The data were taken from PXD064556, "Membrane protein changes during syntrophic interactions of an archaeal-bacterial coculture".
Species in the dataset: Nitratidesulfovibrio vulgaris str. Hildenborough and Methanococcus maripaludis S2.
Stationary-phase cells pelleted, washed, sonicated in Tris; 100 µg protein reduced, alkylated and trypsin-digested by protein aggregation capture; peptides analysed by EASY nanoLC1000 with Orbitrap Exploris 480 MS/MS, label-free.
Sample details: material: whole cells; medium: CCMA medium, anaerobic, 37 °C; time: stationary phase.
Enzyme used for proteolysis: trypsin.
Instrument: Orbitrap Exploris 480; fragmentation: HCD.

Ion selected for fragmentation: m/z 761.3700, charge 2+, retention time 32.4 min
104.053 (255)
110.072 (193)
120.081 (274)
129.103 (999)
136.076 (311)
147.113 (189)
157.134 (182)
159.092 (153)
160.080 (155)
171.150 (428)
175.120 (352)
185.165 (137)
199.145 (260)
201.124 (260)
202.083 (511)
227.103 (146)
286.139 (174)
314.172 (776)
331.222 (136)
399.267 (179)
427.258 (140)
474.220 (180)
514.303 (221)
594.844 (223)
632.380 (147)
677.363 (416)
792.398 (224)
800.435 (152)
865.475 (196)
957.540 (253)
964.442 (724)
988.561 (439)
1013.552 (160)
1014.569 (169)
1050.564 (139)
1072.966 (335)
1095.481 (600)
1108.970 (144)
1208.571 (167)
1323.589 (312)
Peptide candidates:
- VVDIMGDDYPELR, probability 99%
Mods: none
Elemental formula: C66H104N16O23S
Bond coverage: 8 of 12
Protein match: Alanine--tRNA ligase (alaS, P61700)
Position in protein: 333-345
Taxon: Nitratidesulfovibrio vulgaris
Order not fixed by the main ion series: G6-D7, P10-L12
Annotated peaks:
175.12 → y1 +R
514.30 → y4 +PEL
677.36 → y5 +Y
792.40 → y6 +D
964.44 → y8 +GD
1095.48 → y9 +M
1208.57 → y10 +I
1323.59 → y11 +D
199.15 → b2 +VV
314.17 → b3 +D
427.26 → b4 +I
171.15 → a2
227.10 → int PE
104.05 → M immonium
136.08 → Y immonium